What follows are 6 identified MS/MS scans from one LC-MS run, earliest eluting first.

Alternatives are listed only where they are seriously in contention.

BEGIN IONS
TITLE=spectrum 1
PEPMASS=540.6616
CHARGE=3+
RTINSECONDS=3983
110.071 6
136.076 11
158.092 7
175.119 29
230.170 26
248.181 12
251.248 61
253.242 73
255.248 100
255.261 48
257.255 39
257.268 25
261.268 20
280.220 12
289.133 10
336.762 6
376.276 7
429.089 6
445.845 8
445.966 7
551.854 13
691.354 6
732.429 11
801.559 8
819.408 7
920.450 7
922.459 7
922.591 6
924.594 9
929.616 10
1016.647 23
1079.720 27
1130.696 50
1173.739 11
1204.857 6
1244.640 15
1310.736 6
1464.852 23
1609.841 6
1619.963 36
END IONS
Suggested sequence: [+229.1629]-K[+229.1629]ITQSNAIMR
Match confidence: confident
Lower-ranked matches: n/a
Assigned peaks:
b6	1130.696
precursor	1619.963
y1	175.119
intact tag	230.170
b5	1016.647
b4	929.616
y2-NH3	289.133
b3	801.559
y8	920.450
y1-NH3	158.092
y7	819.408
y6	691.354

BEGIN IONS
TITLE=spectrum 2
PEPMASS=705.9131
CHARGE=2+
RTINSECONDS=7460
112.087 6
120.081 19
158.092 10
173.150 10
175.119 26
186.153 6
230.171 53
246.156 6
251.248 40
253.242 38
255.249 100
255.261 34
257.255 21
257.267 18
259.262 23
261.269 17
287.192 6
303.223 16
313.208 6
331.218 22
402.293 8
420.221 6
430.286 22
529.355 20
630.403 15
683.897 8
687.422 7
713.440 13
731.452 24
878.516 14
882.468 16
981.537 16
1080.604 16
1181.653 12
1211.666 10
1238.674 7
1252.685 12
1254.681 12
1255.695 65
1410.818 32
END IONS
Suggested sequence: [+229.1629]-TVVTTFLSSAR
Match confidence: confident
Lower-ranked matches: n/a
Assigned peaks:
intact tag	230.171
precursor	1410.818
y1	175.119
b5	731.452
b1	331.218
b2	430.286
b3	529.355
Imm-F	120.081
y8	882.468
a1	303.223
y10	1080.604
y9	981.537
b4	630.403
b6	878.516
b5-H2O	713.440
y1-NH3	158.092
a2	402.293
Imm-R-NH3	112.087
y4	420.221
y2	246.156

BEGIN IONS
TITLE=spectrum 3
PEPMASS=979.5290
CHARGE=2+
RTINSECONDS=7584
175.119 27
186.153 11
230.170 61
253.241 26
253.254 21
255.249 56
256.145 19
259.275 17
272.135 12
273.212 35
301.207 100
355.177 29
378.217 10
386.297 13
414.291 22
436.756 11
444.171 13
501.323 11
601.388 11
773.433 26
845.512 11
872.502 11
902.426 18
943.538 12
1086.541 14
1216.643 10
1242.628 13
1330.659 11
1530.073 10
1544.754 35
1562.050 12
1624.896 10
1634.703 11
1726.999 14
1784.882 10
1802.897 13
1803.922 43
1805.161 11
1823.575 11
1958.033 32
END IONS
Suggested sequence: [+229.1629]-AISQSGVALC[+57.0215]PWAVNR
Match confidence: confident
Lower-ranked matches: n/a
Assigned peaks:
b1	301.207
intact tag	230.170
a1	273.212
y14	1544.754
precursor	1958.033
int. PWA	355.177
y1	175.119
b6	773.433
b2	414.291
y7	902.426
y9	1086.541
y11	1242.628
a2	386.297
int. C[+57.0215]PW	444.171
b8	943.538
y2-NH3	272.135
b3	501.323
b7	872.502
b10	1216.643

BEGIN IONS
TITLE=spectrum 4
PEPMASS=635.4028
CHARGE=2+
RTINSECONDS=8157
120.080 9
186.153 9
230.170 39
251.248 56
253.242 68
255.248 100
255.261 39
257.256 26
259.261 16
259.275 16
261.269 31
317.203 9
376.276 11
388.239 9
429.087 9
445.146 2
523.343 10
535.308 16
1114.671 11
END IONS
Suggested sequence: [+229.1629]-SAFVLFK[+229.1629]
Match confidence: probable
Lower-ranked matches: n/a
Assigned peaks:
intact tag	230.170
b3	535.308
y1	376.276
y2	523.343
b2	388.239
Imm-F	120.080
b1	317.203

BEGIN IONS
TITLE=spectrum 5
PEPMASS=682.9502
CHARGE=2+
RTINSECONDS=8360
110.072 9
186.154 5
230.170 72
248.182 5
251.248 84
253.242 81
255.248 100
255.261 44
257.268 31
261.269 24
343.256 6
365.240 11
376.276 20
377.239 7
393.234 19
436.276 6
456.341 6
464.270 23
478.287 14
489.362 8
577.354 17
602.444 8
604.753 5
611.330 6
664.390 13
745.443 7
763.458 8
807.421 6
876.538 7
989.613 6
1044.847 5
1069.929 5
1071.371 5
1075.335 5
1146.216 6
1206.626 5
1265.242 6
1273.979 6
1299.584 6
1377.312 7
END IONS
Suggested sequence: [+229.1629]-YALSVLIK[+229.1629]
Match confidence: confident
Lower-ranked matches: n/a
Assigned peaks:
intact tag	230.170
b2	464.270
y1	376.276
b1	393.234
b3	577.354
b4	664.390
a1	365.240
y2	489.362
y3	602.444
b5	763.458
b5-H2O	745.443
b6	876.538
a2	436.276

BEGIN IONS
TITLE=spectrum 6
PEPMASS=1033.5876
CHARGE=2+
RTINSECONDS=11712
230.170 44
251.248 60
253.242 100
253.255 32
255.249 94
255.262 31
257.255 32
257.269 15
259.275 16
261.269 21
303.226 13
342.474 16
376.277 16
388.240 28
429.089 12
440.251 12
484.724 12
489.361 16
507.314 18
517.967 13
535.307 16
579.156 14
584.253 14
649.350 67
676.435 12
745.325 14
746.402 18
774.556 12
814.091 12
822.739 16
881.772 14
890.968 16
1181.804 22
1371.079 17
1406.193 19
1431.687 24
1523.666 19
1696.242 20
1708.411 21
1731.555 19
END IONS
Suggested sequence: [+229.1629]-TGFNPLQTFLNDIK[+229.1629]
Match confidence: probable
Lower-ranked matches: n/a
Assigned peaks:
b4	649.350
intact tag	230.170
b2	388.240
a3	507.314
b5	746.402
y1	376.277
b3	535.307
y2	489.361
a1	303.226

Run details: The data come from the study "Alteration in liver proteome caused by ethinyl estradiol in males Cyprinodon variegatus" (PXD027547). Organism(s): Cyprinodon variegatus. The study asks how the synthetic estrogen ethinyl estradiol changes the liver proteome of adult male sheepshead minnow. Fish were exposed to 100 ng/L ethinyl estradiol or a DMSO solvent control for 7 days. Five pools per treatment, each of three fish, were labelled in one TMT10-plex set and split into 8 fractions. Conditions of this sample: run type: fraction series; material: liver; sex: male; TMT mix: 5 ethinyl estradiol 100 ng/L pools and 5 solvent control (DMSO) pools; time: 7 days exposure. Digestion of the proteins employed trypsin. The spectra were recorded on LTQ Orbitrap Elite.